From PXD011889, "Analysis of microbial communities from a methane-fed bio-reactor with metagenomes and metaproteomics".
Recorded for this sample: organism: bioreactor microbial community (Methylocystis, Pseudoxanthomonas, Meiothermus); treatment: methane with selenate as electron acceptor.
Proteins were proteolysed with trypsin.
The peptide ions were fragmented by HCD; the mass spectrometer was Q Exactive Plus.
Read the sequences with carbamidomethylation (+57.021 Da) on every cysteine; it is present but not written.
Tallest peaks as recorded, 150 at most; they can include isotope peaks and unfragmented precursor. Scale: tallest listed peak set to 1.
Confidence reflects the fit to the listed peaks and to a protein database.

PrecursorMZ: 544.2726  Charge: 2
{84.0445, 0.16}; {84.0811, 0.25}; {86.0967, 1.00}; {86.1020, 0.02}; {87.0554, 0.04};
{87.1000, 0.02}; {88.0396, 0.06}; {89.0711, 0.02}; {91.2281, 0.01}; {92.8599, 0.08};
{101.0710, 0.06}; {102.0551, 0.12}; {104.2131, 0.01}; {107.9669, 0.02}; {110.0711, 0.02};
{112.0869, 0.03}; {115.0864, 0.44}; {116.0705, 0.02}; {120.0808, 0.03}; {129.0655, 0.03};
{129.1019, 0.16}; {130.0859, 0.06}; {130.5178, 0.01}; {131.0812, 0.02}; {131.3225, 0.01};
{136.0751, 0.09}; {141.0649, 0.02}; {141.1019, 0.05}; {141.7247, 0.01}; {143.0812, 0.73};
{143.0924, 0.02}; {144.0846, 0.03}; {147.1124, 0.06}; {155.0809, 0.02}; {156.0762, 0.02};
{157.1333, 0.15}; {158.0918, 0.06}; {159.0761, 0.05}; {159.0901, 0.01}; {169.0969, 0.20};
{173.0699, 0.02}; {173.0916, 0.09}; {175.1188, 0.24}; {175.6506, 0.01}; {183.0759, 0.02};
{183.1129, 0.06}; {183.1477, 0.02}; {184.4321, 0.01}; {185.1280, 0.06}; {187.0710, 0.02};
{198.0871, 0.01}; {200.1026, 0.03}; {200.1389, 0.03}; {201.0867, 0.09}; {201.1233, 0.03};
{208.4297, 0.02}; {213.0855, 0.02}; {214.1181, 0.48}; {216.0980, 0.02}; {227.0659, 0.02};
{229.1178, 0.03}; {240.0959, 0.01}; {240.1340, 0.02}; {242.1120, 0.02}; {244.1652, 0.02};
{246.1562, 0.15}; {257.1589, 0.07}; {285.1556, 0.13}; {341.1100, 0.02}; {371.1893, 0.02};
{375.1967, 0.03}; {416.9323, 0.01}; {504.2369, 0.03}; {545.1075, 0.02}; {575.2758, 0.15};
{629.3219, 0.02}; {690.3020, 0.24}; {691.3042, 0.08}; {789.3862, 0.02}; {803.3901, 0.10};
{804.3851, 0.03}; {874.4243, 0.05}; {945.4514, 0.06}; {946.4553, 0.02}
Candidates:
  AAAAIDAEEAR - 0.99
Chemical formula: C44H74N14O18
Bond coverage: 9 of 10
Source protein: Signal recognition particle protein (ffh, A0A9W6GR28)
Location: 307-317
Precursor neutral mass: 1086.531 Da
Residues whose order the peaks leave open: none
Fragment ions: 175.1188 (y1), 246.1562 (y2), 375.1967 (y3), 504.2369 (y4), 575.2758 (y5), 690.3020 (y6), 803.3901 (y7), 874.4243 (y8), 945.4514 (y9), 143.0812 (b2), 214.1181 (b3), 285.1556 (b4), 158.0918 (y1-NH3), 115.0864 (a2), 257.1589 (a4), 157.1333 (internal-AI-CO), 159.0761 (internal-DA-CO), 173.0916 (internal-AE-CO), 183.0759 (internal-AE-H2O), 185.1280 (internal-AI), 187.0710 (internal-DA), 201.0867 (internal-AE), 201.1233 (internal-ID-CO), 229.1178 (internal-ID), 371.1893 (internal-AAID), 84.0445 (imm E-H2O), 86.0967 (imm L/I), 88.0396 (imm D), 102.0551 (imm E), 112.0869 (imm R-NH3), 87.1000 (imm L/I M+1), 144.0846 (b2 M+1), 691.3042 (y6 M+1), 946.4553 (y9 M+1)